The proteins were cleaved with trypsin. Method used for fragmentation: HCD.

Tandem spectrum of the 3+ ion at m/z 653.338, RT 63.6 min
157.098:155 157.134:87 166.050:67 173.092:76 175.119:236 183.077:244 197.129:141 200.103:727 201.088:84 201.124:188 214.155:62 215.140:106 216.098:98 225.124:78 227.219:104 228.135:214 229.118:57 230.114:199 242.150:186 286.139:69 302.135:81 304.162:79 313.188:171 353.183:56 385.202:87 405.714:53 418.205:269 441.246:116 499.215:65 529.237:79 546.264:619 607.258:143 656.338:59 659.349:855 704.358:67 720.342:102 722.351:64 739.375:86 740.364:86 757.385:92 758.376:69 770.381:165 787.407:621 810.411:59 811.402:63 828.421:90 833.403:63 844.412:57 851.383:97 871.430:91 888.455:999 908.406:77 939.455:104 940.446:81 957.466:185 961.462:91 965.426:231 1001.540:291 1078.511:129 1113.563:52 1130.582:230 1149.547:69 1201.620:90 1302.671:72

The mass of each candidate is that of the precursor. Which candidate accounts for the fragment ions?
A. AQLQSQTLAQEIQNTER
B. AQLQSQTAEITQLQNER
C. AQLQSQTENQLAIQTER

AQLQSQTAEITQLQNER (B). Series b and y, matched ions: 9 for A, 18 for B and 9 for C.

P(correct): 99%
Ions assigned:
173.092 → int TA
175.119 → y1
183.077 → b2-NH3
197.129 → int IT-H2O
200.103 → b2
201.088 → int AE
214.155 → int QL-CO
215.140 → int IT
216.098 → int QS
230.114 → int QT
242.150 → int QL
302.135 → int TAE
304.162 → y2
313.188 → b3
385.202 → y6-H2O++
418.205 → y3
441.246 → b4
529.237 → y4-NH3
546.264 → y4
656.338 → b6
659.349 → y5
739.375 → b7-H2O
740.364 → b7-NH3
757.385 → b7
770.381 → y6-NH3
787.407 → y6
810.411 → b8-H2O
811.402 → b8-NH3
828.421 → b8
871.430 → y7-NH3
888.455 → y7
939.455 → b9-H2O
940.446 → b9-NH3
957.466 → b9
1001.540 → y8
1113.563 → y9-NH3
1130.582 → y9
1201.620 → y10
1302.671 → y11
Probably mixed in: GVAINMITEDDK (2+), giving b2 157.098, b3 228.135, y5 607.258, y6 720.342, y7 851.383, y8 965.426, y9 1078.511, y10 1149.547